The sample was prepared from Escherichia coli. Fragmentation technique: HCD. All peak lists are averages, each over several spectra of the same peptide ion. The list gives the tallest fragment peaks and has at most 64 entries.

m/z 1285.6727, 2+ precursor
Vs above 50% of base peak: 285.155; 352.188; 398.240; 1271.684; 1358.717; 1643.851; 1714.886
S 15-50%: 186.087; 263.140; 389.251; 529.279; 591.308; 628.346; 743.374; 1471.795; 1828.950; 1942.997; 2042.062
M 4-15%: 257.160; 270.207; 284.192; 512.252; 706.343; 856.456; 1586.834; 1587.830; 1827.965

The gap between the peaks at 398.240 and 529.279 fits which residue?
Measured gap 131.039 versus residue mass 131.040: a match to methionine (M).

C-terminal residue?
R, that is, arginine.

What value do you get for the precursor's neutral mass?
That works out to 2569.331 Da: (m/z − 1.00728) × 2.

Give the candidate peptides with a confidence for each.
- NAVIMVDLAGDISPLLELDSDTLR (0.99)

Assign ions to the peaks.
b2 186.087, a3 257.160, int(AVI) 284.192, b3 285.155, y3 389.251, b4 398.240, b5-17 512.252, b5 529.279, y5 591.308, b6 628.346, y6 706.343, b7 743.374, b8 856.456, y11 1271.684, y12 1358.717, y13 1471.795, y14 1586.834, y14 isotope 1587.830, y15 1643.851, y16 1714.886, y17 1827.965, y17 isotope 1828.950, y18 1942.997, y19 2042.062

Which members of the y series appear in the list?
y3, y5, y6, y11, y12, y13, y14, y15, y16, y17, y18 and y19.

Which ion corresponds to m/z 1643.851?
m/z 1643.851 is identified as y15, representing the last 15 residues (GDISPLLELDSDTLR), charge 1+.